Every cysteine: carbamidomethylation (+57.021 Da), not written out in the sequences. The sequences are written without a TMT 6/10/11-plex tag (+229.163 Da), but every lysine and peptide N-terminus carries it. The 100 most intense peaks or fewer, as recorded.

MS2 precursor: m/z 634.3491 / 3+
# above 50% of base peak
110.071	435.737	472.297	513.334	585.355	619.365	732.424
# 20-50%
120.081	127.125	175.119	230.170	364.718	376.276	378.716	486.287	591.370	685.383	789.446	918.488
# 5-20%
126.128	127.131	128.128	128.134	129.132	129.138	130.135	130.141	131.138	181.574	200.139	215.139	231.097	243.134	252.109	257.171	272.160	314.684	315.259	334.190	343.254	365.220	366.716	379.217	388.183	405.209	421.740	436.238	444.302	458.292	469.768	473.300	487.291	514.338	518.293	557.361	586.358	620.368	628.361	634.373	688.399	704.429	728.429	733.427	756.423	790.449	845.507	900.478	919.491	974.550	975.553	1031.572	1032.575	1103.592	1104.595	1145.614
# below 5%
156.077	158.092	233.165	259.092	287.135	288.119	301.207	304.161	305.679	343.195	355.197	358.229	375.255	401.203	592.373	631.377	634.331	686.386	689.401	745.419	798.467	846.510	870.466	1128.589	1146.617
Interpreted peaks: {"110.071": "immonium H", "120.081": "immonium F", "126.128": "reporter ion", "127.125": "reporter ion", "127.131": "reporter ion", "128.128": "reporter ion", "128.134": "reporter ion", "129.132": "reporter ion", "129.138": "reporter ion", "130.135": "reporter ion", "130.141": "reporter ion", "131.138": "reporter ion", "158.092": "y1-NH3", "175.119": "y1", "215.139": "int. IT", "230.170": "whole tag", "231.097": "int. ET", "243.134": "int. IE", "252.109": "int. HN", "272.160": "int. TGI", "287.135": "y2-NH3", "288.119": "int. ETG", "304.161": "y2", "315.259": "a1", "343.254": "b1", "378.716": "b4 2+", "379.217": "b4 2+ iso1", "388.183": "y3-NH3", "401.203": "int. IETG", "405.209": "y3", "435.737": "b5 2+", "436.238": "b5 2+ iso1", "444.302": "a2", "472.297": "b2", "473.300": "b2 iso1", "518.293": "y4", "591.370": "a3", "592.373": "a3 iso1", "619.365": "b3", "620.368": "b3 iso1", "631.377": "y5", "688.399": "y6", "689.401": "y6 iso1", "728.429": "a4", "756.423": "b4", "789.446": "y7", "790.449": "y7 iso1", "870.466": "b5", "900.478": "y8-H2O", "918.488": "y8", "919.491": "y8 iso1", "1031.572": "y9", "1032.575": "y9 iso1", "1128.589": "y10-NH3", "1145.614": "y10", "1146.617": "y10 iso1"}
Best match: LEFHNIETGIITER - high
Molecular formula: C82[13C]4H138N21[15N]O26
Calculated monoisotopic mass: 1900.0257 Da
Precursor error: -0.1 ppm
Explained intensity: 61%
Bond coverage: 13 of 13
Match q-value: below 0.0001
Protein match: Neurexin-1 (Nrxn1, Q9CS84)
Organism: Mus musculus
Observed mass: 1900.025 Da
Order not fixed by the main ion series: none

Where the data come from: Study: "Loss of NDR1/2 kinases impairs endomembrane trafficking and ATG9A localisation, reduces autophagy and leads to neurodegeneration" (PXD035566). The origin of the sample is Mus musculus. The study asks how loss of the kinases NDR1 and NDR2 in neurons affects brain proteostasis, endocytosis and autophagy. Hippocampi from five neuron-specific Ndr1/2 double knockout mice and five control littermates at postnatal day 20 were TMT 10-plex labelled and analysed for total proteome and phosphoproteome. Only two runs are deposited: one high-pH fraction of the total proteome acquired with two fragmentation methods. Hippocampus lysis, trypsin digestion, TMT 10-plex labelling, pooling, C18 cleanup, sequential TiO2/Fe-NTA phosphoenrichment (flow-through for total proteome), high-pH reversed-phase fractionation; DDA on Orbitrap Eclipse with HCD MS2 or SPS MS3. Recorded for this sample: strain: C57BL/6J background; material: hippocampus; time: postnatal day 20; extract: total proteome (phospho-enrichment flow-through), high-pH reversed-phase fraction; tmt mix: 5 control and 5 Ndr1/2 double knockout hippocampi; fraction: high-pH fraction 4. Protease used: trypsin. Mass spectrometer: Orbitrap Eclipse. Fragmentation method: HCD.